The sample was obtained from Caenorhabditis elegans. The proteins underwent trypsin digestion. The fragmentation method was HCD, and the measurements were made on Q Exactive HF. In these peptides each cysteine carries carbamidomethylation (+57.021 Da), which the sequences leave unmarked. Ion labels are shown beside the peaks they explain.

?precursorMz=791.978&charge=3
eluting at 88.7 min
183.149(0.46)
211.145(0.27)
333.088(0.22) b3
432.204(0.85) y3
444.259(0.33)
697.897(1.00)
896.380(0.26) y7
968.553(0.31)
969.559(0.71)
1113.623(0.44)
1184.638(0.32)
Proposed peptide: DCGASDNNDALETDTDTFPCR, 60%
Measured neutral mass: 2372.912 Da